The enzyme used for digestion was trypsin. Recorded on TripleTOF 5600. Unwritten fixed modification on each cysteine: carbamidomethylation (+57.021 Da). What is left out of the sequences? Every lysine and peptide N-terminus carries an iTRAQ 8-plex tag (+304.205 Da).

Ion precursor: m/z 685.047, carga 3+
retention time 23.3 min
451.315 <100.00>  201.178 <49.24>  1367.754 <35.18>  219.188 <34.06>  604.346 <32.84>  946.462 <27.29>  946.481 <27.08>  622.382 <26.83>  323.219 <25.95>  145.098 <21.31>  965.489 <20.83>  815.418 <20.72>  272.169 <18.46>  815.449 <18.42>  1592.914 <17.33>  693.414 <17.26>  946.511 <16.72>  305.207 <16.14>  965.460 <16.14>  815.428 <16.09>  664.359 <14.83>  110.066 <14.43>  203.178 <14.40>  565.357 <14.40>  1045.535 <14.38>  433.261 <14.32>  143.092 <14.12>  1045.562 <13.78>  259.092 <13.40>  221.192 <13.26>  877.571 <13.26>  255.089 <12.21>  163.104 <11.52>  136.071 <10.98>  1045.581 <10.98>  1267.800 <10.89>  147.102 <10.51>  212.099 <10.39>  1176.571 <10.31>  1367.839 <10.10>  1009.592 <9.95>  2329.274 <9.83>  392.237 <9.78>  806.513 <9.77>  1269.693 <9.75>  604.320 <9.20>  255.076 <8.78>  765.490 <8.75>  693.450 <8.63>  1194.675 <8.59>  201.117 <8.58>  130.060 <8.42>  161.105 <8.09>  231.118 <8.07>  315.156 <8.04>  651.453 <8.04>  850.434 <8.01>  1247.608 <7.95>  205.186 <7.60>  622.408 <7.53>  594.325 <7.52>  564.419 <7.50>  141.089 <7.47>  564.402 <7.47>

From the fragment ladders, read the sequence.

The precursor, m/z 685.047 with charge state 3+, has neutral mass 2052.119 Da.

y series, C-terminal end first, starting from the mass of water plus a proton (19.018):
y1 451.315: +432.297 = K(+304.21)
y2 565.357: +114.042 = N
y3 622.382: +57.025 = G
y4 693.414: +71.032 = A
y5 806.513: +113.099 = L/I
Intact peptide (MH+) less the final y ion: 1246.61 = an unresolved gap

b fragments, read from the N-terminus, starting with one proton (1.007):
b(n) 815.428: +814.421 = an unresolved gap
b(n) 946.481: +131.053 = M
b(n) 1045.535: +99.054 = V
b(n) 1176.571: +131.036 = M
b(n) 1247.608: +71.037 = A

That gives <814.421>MVMALAGNK; these steps do not settle the rest. L stands for leucine or isoleucine, which have the same mass.

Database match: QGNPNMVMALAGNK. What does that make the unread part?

Gap 814.421 -> (+304.21)-QGNPN (814.424)
Its calculated mass is 2052.107 Da, and the precursor gives 2052.119.

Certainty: 99%
Marked peaks: 451.315 [y1], 565.357 [y2], 622.382 [y3], 693.414 [y4], 806.513 [y5], 815.428 [b5], 946.481 [b6], 1045.535 [b7], 1176.571 [b8], 1247.608 [b9]